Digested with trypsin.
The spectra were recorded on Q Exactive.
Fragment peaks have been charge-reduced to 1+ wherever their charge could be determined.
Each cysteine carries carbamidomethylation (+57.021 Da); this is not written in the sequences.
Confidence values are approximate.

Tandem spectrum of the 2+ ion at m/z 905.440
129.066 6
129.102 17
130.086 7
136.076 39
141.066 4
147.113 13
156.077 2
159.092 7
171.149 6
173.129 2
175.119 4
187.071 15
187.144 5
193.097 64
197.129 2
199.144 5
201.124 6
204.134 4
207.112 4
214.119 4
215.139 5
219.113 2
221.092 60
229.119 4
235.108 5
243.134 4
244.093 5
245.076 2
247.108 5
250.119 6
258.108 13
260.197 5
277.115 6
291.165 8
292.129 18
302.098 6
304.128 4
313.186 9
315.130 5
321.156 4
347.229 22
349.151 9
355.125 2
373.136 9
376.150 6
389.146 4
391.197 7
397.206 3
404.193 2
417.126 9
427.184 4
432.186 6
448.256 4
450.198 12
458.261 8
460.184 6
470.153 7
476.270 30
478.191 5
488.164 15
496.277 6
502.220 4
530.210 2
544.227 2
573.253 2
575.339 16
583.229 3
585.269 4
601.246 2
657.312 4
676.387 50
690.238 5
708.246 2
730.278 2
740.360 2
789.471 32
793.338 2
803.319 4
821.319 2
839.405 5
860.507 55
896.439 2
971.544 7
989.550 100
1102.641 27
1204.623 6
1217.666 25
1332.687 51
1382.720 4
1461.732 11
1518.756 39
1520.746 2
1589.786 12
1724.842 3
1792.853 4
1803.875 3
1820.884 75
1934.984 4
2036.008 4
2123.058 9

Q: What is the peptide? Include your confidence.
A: {"GYAGEDDIEALTVESLK": 0.99}

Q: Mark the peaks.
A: 989.550 (y9) | 193.097 (a2) | 221.092 (b2) | 860.507 (y8) | 1332.687 (y12) | 676.387 (y6) | 1518.756 (y14) | 136.076 (Y immonium) | 789.471 (y7) | 476.270 (y4) | 1102.641 (y10) | 1217.666 (y11) | 347.229 (y3) | 292.129 (b3) | 129.102 (y1-H2O) | 575.339 (y5) | 187.071 (internal-GE) | 147.113 (y1) | 258.108 (internal-AGE) | 1589.786 (y15) | 450.198 (a5) | 1461.732 (y13) | 349.151 (b4) | 373.136 (internal-AGED) | 417.126 (internal-GEDD) | 458.261 (y4-H2O) | 130.086 (y1-NH3) | 971.544 (y9-H2O) | 302.098 (internal-GED) | 129.066 (internal-AG) | 201.124 (internal-TV) | 460.184 (b5-H2O) | 260.197 (y2) | 215.139 (internal-LT) | 187.144 (internal-LT-CO) | 478.191 (b5) | 690.238 (b7-H2O) | 235.108 (internal-YA) | 803.319 (b8-H2O) | 321.156 (a4) | 229.119 (internal-DI) | 243.134 (internal-IE) | 207.112 (internal-YA-CO) | 245.076 (internal-ED) | 197.129 (internal-LT-H2O) | 708.246 (b7) | 896.439 (prec-H2O^2) | 173.129 (internal-TV-CO)

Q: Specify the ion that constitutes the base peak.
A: Peak m/z 989.550 -> y9: the last 9 residues (EALTVESLK), charge 1+.

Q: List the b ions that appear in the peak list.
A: b2, b3, b4, b5 and b7.

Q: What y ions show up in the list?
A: y1, y2, y3, y4, y5, y6, y7, y8, y9, y10, y11, y12, y13, y14 and y15.